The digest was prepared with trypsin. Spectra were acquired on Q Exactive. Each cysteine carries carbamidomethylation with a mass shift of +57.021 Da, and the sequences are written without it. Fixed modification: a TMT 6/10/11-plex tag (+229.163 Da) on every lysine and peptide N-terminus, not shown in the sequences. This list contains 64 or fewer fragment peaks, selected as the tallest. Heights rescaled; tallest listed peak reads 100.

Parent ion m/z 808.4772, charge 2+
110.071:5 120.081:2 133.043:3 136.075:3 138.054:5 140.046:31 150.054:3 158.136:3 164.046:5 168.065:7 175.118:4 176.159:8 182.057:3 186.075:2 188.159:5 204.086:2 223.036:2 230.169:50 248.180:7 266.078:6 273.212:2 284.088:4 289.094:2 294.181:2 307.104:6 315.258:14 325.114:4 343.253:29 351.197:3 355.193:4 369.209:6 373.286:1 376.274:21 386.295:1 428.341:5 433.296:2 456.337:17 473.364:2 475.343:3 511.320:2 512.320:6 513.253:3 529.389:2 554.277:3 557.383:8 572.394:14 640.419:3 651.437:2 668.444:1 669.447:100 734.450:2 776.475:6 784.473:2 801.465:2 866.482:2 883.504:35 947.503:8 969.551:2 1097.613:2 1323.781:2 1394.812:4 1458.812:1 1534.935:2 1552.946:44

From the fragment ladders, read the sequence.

With a charge of 2+, the precursor at m/z 808.4772 amounts to 1614.940 Da as a neutral molecule.

y series, C-terminal residue first, counted from water plus a proton (19.018):
y1 376.274: +357.256 = K(+229.16)
y2 475.343: +99.069 = V
y3 572.394: +97.051 = P
y4 669.447: +97.053 = P
y5 784.473: +115.026 = D
Gap between the last y ion and the whole peptide (MH+): 831.47 = a gap (residues unknown)

The b series is read from the N-terminus and starts from a proton (1.007):
b1 343.253: +342.246 = L/I with the terminal +229.16
b2 456.337: +113.084 = L/I
b3 557.383: +101.046 = T
b? 947.503: +390.120 = a gap (residues unknown)

b 557.383 plus y 784.473 differs from the neutral mass plus two protons by 275.10 = tentatively M(+15.99) + Q, order unknown

The steps fix LLT[275.10 Da]DPPVK, where a mass stands for residues that they leave open. L stands for leucine or isoleucine, which have the same mass.

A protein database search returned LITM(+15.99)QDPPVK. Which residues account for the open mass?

275.10 Da is M(+15.99)Q, whose residues add up to 275.094.
Total: 1614.942 Da calculated, 1614.940 Da from the precursor.

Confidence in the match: 99%
Peak labels:
| m/z | ion |
|---|---|
| 669.447 | y4 |
| 230.169 | tag ion |
| 883.504 | b6-CH4SO |
| 343.253 | b1 |
| 376.274 | y1 |
| 456.337 | b2 |
| 315.258 | a1 |
| 572.394 | y3 |
| 557.383 | b3 |
| 947.503 | b6 |
| 776.475 | parent-CH4SO²⁺ |
| 428.341 | a2 |
| 640.419 | b4-CH4SO |
| 475.343 | y2 |
| 651.437 | y4-H2O |
| 529.389 | a3 |
| 784.473 | y5 |
| 294.181 | int PPV |